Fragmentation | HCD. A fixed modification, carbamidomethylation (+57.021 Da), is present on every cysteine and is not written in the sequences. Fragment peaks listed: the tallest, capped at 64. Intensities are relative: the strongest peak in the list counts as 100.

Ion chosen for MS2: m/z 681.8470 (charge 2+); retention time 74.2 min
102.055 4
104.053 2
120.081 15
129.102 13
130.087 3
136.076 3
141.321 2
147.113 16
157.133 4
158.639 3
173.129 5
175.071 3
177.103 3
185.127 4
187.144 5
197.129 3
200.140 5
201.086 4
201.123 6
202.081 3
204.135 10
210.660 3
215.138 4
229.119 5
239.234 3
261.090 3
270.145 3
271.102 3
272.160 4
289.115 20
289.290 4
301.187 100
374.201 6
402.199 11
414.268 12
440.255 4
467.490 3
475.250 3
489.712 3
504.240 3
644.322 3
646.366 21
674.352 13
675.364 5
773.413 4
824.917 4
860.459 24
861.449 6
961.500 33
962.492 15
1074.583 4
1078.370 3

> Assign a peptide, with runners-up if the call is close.
SSNLTSVEMLPGK
Confidence: firm, 99%

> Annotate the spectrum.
{"102.06": "imm(E)", "104.05": "imm(M)", "129.10": "y_1-18", "130.09": "y_1-17", "147.11": "y_1", "175.07": "b_2", "187.14": "LT-28 internal", "197.13": "LT-18 internal", "201.12": "VE-28 internal", "202.08": "SN internal", "204.14": "y_2", "215.14": "LT internal", "229.12": "VE internal", "261.09": "EM internal", "271.10": "b_3-18", "289.12": "b_3", "301.19": "y_3", "374.20": "a_4", "402.20": "b_4", "414.27": "y_4", "674.35": "y_6", "773.41": "y_7", "860.46": "y_8", "961.50": "y_9", "1074.58": "y_10"}

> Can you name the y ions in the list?
y1, y2, y3, y4, y6, y7, y8, y9 and y10.